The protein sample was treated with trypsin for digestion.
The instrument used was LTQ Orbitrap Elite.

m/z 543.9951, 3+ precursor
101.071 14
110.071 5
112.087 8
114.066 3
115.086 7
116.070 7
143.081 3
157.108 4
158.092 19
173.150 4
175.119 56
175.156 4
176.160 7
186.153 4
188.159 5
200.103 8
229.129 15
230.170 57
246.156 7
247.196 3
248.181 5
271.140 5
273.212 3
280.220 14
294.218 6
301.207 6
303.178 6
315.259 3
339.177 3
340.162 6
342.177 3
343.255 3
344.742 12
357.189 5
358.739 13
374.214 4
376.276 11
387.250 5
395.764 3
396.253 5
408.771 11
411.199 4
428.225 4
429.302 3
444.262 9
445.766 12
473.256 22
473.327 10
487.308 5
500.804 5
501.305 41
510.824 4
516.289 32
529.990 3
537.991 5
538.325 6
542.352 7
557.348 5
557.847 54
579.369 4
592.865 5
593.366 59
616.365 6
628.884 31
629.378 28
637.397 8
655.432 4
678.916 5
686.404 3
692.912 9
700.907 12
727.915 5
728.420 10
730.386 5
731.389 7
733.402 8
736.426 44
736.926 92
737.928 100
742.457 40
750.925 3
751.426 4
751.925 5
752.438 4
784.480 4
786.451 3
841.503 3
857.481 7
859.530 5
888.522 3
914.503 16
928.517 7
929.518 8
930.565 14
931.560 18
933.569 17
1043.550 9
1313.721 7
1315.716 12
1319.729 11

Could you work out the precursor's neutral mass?
In daltons, 1628.963, from (m/z − 1.00728) × 3.

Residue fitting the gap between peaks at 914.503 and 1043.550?
Measured gap 129.047 versus residue mass 129.043: a match to glutamate (E).

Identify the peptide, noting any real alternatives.
(tmt)-K(tmt)EGDLLAAQAR (confidence 99%)

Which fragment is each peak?
| m/z | ion |
|---|---|
| 101.07 | immonium Q |
| 112.09 | immonium R-NH3 |
| 157.11 | y1-H2O |
| 158.09 | y1-NH3 |
| 175.12 | y1 |
| 229.13 | y2-NH3 |
| 230.17 | tag ion |
| 246.16 | y2 |
| 271.14 | int AAQ |
| 294.22 | b1 2+ |
| 342.18 | int AAQA |
| 357.19 | y3-NH3 |
| 358.74 | b2 2+ |
| 374.21 | y3 |
| 387.25 | b3 2+ |
| 428.23 | y4-NH3 |
| 501.31 | b5 2+ |
| 516.29 | y5 |
| 537.99 | precursor-H2O 3+ |
| 538.33 | precursor-H2O 3+ isotope |
| 557.85 | b6 2+ |
| 593.37 | b7 2+ |
| 628.88 | b8 2+ |
| 629.38 | y6 |
| 692.91 | b9 2+ |
| 742.46 | y7 |
| 857.48 | y8 |
| 888.52 | b4 |
| 914.50 | y9 |
| 1043.55 | y10 |

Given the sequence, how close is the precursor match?
theoretical_mz=543.9945; error=+1.2 ppm.

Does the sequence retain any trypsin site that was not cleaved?
1; cleavage was missed after K1.